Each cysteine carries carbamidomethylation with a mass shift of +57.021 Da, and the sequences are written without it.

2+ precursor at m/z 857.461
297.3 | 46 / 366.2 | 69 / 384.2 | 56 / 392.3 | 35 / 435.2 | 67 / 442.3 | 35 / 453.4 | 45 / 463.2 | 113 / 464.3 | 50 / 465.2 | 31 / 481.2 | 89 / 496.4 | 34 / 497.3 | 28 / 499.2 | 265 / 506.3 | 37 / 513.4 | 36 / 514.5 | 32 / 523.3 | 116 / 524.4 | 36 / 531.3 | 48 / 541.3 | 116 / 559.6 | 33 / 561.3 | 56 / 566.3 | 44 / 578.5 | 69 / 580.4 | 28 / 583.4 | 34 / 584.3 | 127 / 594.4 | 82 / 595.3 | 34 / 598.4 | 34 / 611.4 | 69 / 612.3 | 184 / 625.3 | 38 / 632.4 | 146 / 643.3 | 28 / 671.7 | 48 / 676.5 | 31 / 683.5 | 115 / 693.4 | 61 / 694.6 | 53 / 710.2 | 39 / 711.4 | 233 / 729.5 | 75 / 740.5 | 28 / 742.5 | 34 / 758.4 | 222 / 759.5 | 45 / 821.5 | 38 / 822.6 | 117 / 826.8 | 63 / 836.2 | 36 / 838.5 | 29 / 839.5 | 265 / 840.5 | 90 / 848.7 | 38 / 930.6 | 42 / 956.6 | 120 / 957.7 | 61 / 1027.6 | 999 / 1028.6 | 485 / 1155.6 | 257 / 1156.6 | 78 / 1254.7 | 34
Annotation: 1027.6 = y9+; 1028.6 = y9+ isotope; 1155.6 = y10+; 758.4 = y6+; 612.3 = y5-H2O+; 956.6 = b10+; 541.3 = b6-H2O+; 1156.6 = y10+ isotope; 578.5 = y10++; 957.7 = b10+ isotope; 759.5 = y6+ isotope; 930.6 = y8+; 442.3 = b5-H2O+; 1254.7 = y11+; 740.5 = y6-H2O+
Proposed peptides:
#1 TTLGSVKPGDQVNLER	90%
PTMs: none
Theoretical neutral mass: 1712.9057 Da
Explained intensity: 45%
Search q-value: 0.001
Protein match: Riboflavin synthase (ribE, Q1D348)
Residues: 69-84
Taxon: Myxococcus xanthus
Order not shown by the fragments: T1-S5, G9-D10, Q11-R16

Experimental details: The sample material stems from Myxococcus xanthus DK 1622. Conditions of this sample: strain: DK1622; material: colony cells from interaction zone; medium: CTT agar (1.5%); pairing: wild type with wild type (non-boundary); genotype: wild type. Proteins were cut into peptides with trypsin. The instrument in this experiment was LTQ Orbitrap Velos; ions were fragmented by CID. MS2 resolution: low (0.5 m/z tolerance).